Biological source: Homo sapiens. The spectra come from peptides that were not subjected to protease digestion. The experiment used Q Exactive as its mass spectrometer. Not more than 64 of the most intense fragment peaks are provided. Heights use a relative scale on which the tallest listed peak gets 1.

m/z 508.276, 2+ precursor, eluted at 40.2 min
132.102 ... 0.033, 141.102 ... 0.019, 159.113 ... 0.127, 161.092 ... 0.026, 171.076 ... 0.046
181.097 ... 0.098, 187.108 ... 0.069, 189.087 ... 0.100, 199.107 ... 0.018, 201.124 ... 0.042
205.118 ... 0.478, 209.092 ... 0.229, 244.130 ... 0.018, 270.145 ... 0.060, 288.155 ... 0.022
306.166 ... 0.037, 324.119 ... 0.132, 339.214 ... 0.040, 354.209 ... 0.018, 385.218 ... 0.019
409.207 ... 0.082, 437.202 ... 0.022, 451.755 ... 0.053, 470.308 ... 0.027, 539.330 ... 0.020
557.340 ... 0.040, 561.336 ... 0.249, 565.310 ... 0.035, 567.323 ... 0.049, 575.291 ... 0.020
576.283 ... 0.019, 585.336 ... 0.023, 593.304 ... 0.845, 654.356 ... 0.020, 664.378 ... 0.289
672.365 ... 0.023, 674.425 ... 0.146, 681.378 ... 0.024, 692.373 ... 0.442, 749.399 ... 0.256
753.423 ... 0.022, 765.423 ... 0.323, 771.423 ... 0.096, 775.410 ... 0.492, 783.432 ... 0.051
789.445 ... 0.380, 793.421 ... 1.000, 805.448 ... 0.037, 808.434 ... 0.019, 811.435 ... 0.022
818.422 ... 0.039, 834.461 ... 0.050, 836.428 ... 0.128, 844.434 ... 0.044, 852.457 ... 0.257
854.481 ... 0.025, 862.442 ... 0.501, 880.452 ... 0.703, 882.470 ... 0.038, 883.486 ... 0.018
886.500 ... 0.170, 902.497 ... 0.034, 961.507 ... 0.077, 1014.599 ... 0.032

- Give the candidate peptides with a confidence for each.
  EPDLRVTSV
Estimated probability: 0.99

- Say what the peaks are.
  * 161.092 = internal TS-CO
* 171.076 = internal TS-H2O
* 187.108 = y2-H2O+
* 189.087 = internal TS
* 199.107 = a2+
* 201.124 = internal VT
* 205.118 = y2+
* 209.092 = b2-H2O+
* 288.155 = y3-H2O+
* 306.166 = y3+
* 324.119 = b3-H2O+
* 385.218 = internal DLR
* 437.202 = b4-H2O+
* 470.308 = internal LRVT
* 561.336 = y5+
* 593.304 = b5-H2O+
* 674.425 = y6+
* 692.373 = b6-H2O+
* 783.432 = a7+
* 789.445 = y7+
* 793.421 = b7-H2O+
* 811.435 = b7+
* 880.452 = b8-H2O+
* 886.500 = y8+

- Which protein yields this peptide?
  N-acetyllactosaminide beta-1,3-N-acetylglucosaminyltransferase 2 (B3GNT2, Q9NY97), residues 97 to 105.

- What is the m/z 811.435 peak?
  m/z 811.435 = b7+; the first 7 residues (EPDLRVT), charge 1+.

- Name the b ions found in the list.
  b7.

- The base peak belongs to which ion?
  m/z: 793.421 | Ion: b7-H2O+ | Description: the first 7 residues (EPDLRVT), charge 1+ after loss of water